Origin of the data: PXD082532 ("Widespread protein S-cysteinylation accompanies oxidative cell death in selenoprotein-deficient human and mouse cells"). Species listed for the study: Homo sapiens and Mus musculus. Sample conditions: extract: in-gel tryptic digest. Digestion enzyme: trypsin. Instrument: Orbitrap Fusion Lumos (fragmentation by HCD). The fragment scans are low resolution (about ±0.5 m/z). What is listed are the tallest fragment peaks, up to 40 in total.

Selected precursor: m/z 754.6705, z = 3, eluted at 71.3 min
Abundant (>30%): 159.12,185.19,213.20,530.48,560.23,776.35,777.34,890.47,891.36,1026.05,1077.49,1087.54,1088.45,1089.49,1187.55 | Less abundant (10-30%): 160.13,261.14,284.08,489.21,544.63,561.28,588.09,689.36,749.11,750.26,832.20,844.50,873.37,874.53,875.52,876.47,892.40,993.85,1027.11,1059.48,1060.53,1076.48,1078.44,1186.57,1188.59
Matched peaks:
ion	m/z
y2 +NK	261.14
y3 +C(nem)	489.21
y4 +A	560.23
y5 +E	689.36
y6 +S	776.35
y7 +N	890.47
y8 +W	1076.48
y9^2 +V	588.09
b2 +VL	213.20
b9	1087.54
b9^2	544.63
b10 +V	1186.57
y7-NH3	873.37
y8-NH3	1059.48
a2	185.19
imm(W)	159.12
y4 iso1	561.28
y7 iso1	891.36
Call: VLM(ox)AQHFDEVWNSEAC(nem)NK - firm, 99%
Precursor error: +0.7 ppm
Matched intensity: 54%
Backbone bonds with an ion: 9 of 17
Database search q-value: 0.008
Protein match: ATP-dependent DNA helicase Q1 (RECQL, P46063)
Position in protein: 456-473
Species: Homo sapiens